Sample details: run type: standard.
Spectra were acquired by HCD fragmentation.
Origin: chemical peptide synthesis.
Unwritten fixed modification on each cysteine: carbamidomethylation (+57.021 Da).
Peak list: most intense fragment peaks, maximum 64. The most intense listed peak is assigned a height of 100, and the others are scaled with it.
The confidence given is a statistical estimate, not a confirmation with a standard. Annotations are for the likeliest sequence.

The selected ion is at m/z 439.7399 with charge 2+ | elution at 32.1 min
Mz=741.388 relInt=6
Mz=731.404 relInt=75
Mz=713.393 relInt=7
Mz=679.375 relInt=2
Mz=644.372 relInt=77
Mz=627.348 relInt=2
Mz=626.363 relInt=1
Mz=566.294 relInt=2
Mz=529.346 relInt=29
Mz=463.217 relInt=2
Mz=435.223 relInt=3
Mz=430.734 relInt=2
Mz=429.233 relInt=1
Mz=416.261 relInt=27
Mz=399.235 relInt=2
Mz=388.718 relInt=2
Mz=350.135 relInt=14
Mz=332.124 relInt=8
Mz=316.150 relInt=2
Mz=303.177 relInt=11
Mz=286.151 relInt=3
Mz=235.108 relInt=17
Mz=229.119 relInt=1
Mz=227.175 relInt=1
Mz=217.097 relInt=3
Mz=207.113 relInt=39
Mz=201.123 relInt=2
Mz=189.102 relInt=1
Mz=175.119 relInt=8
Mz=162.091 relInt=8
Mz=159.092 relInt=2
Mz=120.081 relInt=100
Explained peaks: 175.119 y1 +R | 303.177 y2 +Q | 416.261 y3 +L | 529.346 y4 +L | 644.372 y5 +D | 731.404 y6 +S | 235.108 b2 +FS | 350.135 b3 +D | 463.217 b4 +L | 286.151 y2-NH3 | 399.235 y3-NH3 | 626.363 y5-H2O | 627.348 y5-NH3 | 713.393 y6-H2O | 217.097 b2-H2O | 332.124 b3-H2O | 207.113 a2 | 435.223 a4 | 430.734 precursor-H2O^2 | 201.123 internal DL-CO | 227.175 internal LL | 229.119 internal DL | 316.150 internal SDL | 429.233 internal SDLL | 120.081 immonium F
ID: FSDLLQR
Est. probability: 99%
Modifications: none
Calculated mass: 877.4658 Da
Mass error: -0.6 ppm
Measured neutral mass: 877.465 Da
Order taken from the database: none